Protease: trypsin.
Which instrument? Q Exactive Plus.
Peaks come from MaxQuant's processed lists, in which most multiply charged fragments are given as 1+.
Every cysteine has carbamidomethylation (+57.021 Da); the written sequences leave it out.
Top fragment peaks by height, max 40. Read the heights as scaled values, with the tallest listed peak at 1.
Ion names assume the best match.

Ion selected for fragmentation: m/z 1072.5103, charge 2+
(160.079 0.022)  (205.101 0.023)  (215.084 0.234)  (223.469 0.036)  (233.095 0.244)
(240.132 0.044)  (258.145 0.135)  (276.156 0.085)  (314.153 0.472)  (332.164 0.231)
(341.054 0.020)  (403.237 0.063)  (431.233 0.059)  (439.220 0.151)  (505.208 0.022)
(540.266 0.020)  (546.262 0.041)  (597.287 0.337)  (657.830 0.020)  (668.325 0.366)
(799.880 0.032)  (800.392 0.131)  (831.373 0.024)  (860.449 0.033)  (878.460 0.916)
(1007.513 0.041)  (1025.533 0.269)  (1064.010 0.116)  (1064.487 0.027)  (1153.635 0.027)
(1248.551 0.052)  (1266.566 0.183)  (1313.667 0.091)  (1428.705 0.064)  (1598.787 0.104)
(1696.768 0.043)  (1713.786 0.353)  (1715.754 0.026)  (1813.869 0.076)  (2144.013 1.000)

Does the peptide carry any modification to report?
Nope.

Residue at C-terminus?
That is lysine (K).

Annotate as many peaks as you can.
276.156,y2
439.220,y3
540.266,y4
597.287,y5
668.325,y6
878.460,y8
1025.533,y9
1153.635,y10
1313.667,y11
1598.787,y14
799.880,y14(2+)
1713.786,y15
233.095,b2
332.164,b3
431.233,b4
546.262,b5
831.373,b8
1266.566,b11
258.145,y2-H2O
860.449,y8-H2O
1007.513,y9-H2O
1696.768,y15-NH3
215.084,b2-H2O
314.153,b3-H2O
1248.551,b11-H2O
205.101,a2
403.237,a4
1064.010,p-NH3(2+)
2144.013,p

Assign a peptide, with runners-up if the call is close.
MTVVDGNNCKFPIAGTYEK (prob. 99%)